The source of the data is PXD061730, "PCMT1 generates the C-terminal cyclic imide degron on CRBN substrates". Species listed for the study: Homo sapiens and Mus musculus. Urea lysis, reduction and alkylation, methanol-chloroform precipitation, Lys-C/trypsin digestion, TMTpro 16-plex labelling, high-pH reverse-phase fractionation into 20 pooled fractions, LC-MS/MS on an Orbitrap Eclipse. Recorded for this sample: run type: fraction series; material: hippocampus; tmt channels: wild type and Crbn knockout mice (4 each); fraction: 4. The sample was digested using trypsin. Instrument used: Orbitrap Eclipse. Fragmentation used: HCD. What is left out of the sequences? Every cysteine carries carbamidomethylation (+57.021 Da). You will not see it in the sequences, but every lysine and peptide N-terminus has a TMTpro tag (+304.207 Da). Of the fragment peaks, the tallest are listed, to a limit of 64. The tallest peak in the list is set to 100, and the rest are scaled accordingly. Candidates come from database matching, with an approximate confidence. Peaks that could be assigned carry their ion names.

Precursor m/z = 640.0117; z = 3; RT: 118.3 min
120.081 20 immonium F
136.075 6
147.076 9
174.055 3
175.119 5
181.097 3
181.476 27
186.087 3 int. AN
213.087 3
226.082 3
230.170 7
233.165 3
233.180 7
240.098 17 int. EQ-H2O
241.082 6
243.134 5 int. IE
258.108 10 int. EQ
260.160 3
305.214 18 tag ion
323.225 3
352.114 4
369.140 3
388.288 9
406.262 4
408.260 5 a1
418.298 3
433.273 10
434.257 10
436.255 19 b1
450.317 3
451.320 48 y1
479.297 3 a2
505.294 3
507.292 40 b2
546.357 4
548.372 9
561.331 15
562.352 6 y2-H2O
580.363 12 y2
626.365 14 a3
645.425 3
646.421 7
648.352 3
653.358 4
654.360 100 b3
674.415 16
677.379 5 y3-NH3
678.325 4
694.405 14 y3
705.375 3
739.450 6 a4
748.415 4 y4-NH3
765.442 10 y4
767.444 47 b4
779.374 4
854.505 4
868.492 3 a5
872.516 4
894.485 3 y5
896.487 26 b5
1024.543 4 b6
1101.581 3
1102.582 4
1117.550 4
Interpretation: MAFIEQEANEK
Certainty: 0.99
Calculated mass: 1917.0163 Da; Intensity explained: 66%; Cleavages seen: 10 of 10; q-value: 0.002; Neutral mass: 1917.013 Da; Specificity: one end was not made by the enzyme; Stretches of unproven order: none